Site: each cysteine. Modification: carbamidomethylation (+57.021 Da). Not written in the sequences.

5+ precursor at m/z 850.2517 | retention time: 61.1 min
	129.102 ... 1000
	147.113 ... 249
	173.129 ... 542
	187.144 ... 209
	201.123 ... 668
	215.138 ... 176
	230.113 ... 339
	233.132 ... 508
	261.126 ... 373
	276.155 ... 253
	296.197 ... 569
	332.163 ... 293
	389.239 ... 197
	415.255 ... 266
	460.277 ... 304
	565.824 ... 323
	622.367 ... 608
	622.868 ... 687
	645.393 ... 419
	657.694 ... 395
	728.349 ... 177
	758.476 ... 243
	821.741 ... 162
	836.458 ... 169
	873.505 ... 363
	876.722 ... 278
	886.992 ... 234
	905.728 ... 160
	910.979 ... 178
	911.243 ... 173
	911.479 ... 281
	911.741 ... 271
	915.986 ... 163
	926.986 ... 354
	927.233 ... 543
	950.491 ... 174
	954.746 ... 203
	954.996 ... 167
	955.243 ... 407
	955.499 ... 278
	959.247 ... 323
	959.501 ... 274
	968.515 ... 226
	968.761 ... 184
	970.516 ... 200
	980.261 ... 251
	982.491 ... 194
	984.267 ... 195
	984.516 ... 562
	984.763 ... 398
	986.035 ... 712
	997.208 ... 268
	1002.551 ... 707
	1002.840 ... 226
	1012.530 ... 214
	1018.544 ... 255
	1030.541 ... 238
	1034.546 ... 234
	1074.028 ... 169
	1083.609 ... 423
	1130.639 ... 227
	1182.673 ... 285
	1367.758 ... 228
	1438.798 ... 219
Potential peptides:
#1 LSLTQSDISHIGSM(+15.99)RVEGIVHPTTAEIDLKEDIGKALEK (fairly confident)
PTMs: oxidation on M14 | Theoretical neutral mass: 4246.2155 Da | Precursor error: +1.6 ppm | Share of listed intensity explained: 45% | Backbone bonds with an ion: 15 of 38 | Residues the ladder does not order: L1-S2, L3-T4, Q5-H21, P22-T23, A25-D28, G34-K35
Matched peaks: 129.102 (y1-18), 147.113 (y1), 173.129 (a2), 201.123 (b2), 276.155 (y2), 296.197 (b3-18), 389.239 (y3), 415.255 (b4), 460.277 (y4), 565.824 (y10(2+)), 622.367 (y11(2+)), 622.868 (y11(2+) isotope), 645.393 (y6), 657.694 (y18(3+)), 728.349 (b7-17), 758.476 (y7), 836.458 (y15(2+)), 873.505 (y8), 886.992 (y16(2+)), 986.035 (y18(2+)), 1002.551 (y9), 1130.639 (y10)

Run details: Species of origin: Homo sapiens. Sample conditions: clinical group: histologically normal; time: fetal; material: ovary; extract: basic reversed-phase peptide fractionation; method: basic reversed-phase fractionation, LTQ Orbitrap Elite; fraction: 15. Cleaved with trypsin. How were the ions fragmented? By HCD.